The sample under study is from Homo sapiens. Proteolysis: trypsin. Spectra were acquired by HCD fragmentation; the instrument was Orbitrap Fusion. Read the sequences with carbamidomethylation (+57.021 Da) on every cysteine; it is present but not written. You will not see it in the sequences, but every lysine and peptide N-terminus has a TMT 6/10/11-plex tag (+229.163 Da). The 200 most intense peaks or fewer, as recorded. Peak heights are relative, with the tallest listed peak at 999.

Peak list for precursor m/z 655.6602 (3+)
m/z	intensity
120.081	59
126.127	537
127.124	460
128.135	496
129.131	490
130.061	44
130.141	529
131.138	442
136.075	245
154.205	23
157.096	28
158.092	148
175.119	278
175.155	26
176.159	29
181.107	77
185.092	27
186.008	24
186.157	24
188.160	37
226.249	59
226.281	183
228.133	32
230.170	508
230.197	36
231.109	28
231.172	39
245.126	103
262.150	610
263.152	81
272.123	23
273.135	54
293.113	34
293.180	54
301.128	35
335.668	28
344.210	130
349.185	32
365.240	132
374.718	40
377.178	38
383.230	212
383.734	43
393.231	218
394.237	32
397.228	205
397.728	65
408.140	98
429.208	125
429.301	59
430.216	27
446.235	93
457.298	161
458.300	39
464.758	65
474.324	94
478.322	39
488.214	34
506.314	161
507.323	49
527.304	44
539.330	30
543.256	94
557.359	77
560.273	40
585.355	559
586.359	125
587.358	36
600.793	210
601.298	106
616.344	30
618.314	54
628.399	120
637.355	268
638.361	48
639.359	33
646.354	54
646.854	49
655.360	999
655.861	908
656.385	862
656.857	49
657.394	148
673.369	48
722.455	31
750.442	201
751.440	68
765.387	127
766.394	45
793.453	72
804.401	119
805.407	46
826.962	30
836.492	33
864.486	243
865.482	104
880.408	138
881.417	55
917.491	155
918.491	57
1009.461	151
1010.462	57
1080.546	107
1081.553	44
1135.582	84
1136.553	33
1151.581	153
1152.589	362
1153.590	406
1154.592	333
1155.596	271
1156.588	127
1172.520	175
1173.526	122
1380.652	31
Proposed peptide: NLQAHYEDFLQDSR
Confidence in the match: firm
Competing matches: nothing close
Modifications: only the fixed ones | Elemental formula: C83[13C]4H130N23[15N]O28 | Calculated mass: 1963.9591 Da | Precursor mass error: -0.2 ppm | Explained intensity: 47% | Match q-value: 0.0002 | Protein's organism: Homo sapiens | Neutral mass: 1963.959 Da
Matched peaks: {"120.081": "immonium F", "126.127": "reporter", "127.124": "reporter", "128.135": "reporter", "129.131": "reporter", "130.141": "reporter", "131.138": "reporter", "136.075": "immonium Y", "158.092": "y1-NH3", "175.119": "y1", "230.170": "cleaved tag", "231.172": "cleaved tag iso1", "245.126": "y2-NH3", "262.150": "y2", "263.152": "y2 iso1", "273.135": "int(HY-CO)", "293.113": "int(YE)", "301.128": "int(HY)", "344.210": "b1", "377.178": "y3", "397.228": "b5²⁺", "397.728": "b5²⁺ iso1", "408.140": "int(YED)", "429.301": "a2", "457.298": "b2", "458.300": "b2 iso1", "488.214": "y4-NH3", "557.359": "a3", "585.355": "b3", "586.359": "b3 iso1", "587.358": "b3 iso2", "600.793": "b8²⁺", "601.298": "b8²⁺ iso1", "618.314": "y5", "765.387": "y6", "766.394": "y6 iso1", "793.453": "b5", "880.408": "y7", "881.417": "y7 iso1", "1009.461": "y8", "1010.462": "y8 iso1", "1172.520": "y9", "1173.526": "y9 iso1"}